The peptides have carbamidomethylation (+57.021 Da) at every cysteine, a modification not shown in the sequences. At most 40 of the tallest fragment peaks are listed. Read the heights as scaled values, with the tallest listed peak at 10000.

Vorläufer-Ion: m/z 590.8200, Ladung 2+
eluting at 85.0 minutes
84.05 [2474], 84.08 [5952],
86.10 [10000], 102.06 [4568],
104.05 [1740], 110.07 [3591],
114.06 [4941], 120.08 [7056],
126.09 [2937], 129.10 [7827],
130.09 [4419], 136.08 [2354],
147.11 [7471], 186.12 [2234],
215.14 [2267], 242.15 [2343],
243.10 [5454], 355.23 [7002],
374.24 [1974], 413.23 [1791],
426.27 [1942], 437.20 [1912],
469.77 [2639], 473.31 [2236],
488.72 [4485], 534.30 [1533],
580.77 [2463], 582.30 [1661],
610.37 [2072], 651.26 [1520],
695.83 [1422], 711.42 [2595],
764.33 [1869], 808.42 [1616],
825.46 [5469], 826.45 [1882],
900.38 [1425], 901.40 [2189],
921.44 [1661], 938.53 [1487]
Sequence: (ac)-AELNTHVNIK [0.99]
Mods: acetylation on the N-terminus
Molecular formula: C51H85N15O17
Theoretical neutral mass: 1179.6248 Da
Error: +0.6 ppm
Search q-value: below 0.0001
Protein match: SPATS2-like protein (Spats2l, Q91WJ7)
Position in protein: 2-11
Precursor neutral mass: 1179.625 Da
Assignments: 84.05 [Imm-E-H2O] | 84.08 [Imm-K-NH3] | 86.10 [Imm-L/I] | 102.06 [Imm-E] | 110.07 [Imm-H] | 114.06 [b1] | 129.10 [y1-H2O] | 130.09 [y1-NH3] | 147.11 [y1] | 243.10 [b2] | 374.24 [y3] | 413.23 [y7++] | 469.77 [y8++] | 473.31 [y4] | 534.30 [y9++] | 582.30 [precursor-NH3++] | 610.37 [y5] | 711.42 [y6] | 825.46 [y7] | 921.44 [b8]

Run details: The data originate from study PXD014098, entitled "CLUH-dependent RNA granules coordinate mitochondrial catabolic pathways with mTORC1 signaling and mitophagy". Source organism: Mus musculus. Sample conditions: material: primary hepatocytes; genotype: liver-specific Cluh knockout. Enzyme used for proteolysis: trypsin. Acquisition details: instrument Q Exactive, fragmentation HCD.